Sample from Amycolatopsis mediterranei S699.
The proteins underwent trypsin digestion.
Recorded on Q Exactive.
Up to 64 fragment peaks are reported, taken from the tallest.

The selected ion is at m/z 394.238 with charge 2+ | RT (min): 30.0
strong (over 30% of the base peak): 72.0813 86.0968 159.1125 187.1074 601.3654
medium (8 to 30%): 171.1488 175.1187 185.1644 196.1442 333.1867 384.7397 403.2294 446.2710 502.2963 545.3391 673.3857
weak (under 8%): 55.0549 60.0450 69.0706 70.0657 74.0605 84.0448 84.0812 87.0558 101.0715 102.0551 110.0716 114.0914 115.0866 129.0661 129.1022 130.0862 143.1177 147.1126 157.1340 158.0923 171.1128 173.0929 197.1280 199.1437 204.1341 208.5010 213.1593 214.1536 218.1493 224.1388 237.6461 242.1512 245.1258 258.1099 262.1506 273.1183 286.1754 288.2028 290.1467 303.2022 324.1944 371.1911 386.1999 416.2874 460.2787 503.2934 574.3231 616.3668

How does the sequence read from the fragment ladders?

The precursor appears at m/z 394.238 with charge 2+; its neutral mass is 786.461 Da.

From a start of water plus a proton (19.018), the y ions read from the C-terminal end:
y1 175.1187: +156.1009 = R
y2 290.1467: +115.0280 = D
y3 403.2294: +113.0827 = L/I
y4 502.2963: +99.0669 = V
y5 601.3654: +99.0691 = V
Gap between the last y ion and the whole peptide (MH+): 186.10 = a gap that could be S + V

b series | from N-terminus | start H+ (1.007):
b2 187.1074: +186.1001 = a gap that could be S + V
b3 286.1754: +99.0680 = V

The steps fix (186.1001 Da)VVLDR, where a mass stands for residues that they leave open. I and L are not distinguished.

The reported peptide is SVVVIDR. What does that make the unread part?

186.1001 Da is SV, whose residues add up to 186.100.
Its calculated mass is 786.460 Da, and the precursor gives 786.461.

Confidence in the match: very strong, 98%
Explained peaks:
a1+: 60.0450
immonium V: 72.0813
immonium L/I: 86.0968
y1-NH3+: 158.0923
a2+: 159.1125
int(VV-CO): 171.1488
y1+: 175.1187
int(VI-CO): 185.1644
b2+: 187.1074
int(VV): 199.1437
int(VI): 213.1593
y2-NH3+: 273.1183
b3+: 286.1754
y2+: 290.1467
y3-NH3+: 386.1999
y3+: 403.2294
y4+: 502.2963
y5+: 601.3654